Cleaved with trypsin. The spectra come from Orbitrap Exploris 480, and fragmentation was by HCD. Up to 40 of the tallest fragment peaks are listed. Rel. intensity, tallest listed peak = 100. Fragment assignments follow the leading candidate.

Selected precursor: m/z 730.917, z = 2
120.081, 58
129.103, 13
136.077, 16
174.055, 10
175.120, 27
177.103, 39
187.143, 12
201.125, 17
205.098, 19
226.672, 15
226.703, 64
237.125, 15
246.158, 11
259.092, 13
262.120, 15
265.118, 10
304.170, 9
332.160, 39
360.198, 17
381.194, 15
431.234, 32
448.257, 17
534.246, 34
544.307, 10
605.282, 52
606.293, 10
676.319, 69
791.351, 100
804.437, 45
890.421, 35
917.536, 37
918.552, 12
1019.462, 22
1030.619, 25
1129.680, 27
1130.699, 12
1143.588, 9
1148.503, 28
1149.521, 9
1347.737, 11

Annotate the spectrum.
* 175.12 = y_1
* 246.16 = y_2
* 804.44 = y_7
* 917.54 = y_8
* 1030.62 = y_9
* 1129.68 = y_10
* 1347.74 = y_11
* 332.16 = b_2
* 431.23 = b_3
* 544.31 = b_4
* 304.17 = a_2

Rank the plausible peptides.
1. IW(+31.99)VLIC(+57.02)TALLAR, probable, 90%

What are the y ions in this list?
y1, y2, y7, y8, y9, y10 and y11.

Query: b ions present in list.
b2, b3 and b4.